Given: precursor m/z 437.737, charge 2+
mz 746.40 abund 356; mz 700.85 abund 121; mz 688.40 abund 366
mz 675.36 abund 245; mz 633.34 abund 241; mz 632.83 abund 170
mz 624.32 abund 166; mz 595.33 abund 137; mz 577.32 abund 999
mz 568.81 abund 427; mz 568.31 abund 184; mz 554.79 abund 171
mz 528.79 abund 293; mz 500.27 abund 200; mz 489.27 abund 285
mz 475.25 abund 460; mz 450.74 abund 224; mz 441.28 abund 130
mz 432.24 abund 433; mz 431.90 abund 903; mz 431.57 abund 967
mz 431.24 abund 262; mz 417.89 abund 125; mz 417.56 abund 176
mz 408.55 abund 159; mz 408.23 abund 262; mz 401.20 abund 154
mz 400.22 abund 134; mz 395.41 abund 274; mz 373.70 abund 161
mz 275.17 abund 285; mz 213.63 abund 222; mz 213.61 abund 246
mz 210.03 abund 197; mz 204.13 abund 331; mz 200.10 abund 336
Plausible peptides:
1. GAAK(lac)EAAGK, 75%
Labelled peaks: 475.25 = y5, 746.40 = y7, 200.10 = b3, 204.13 = y2, 275.17 = y3, 675.36 = y6, 373.70 = y7 2+, 401.20 = internal-AK(lac)E, 400.22 = b4

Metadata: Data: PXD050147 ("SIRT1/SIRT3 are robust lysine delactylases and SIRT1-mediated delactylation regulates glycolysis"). Organism: Homo sapiens. Experimental condition: strain: HepG2; material: cells; health: hepatoblastoma; genotype: wild type; extract: lysine lactylation peptide enrichment (pan anti-Kla). The peptides come from proteins digested with trypsin. Instrument: Q Exactive HF (fragmentation by HCD).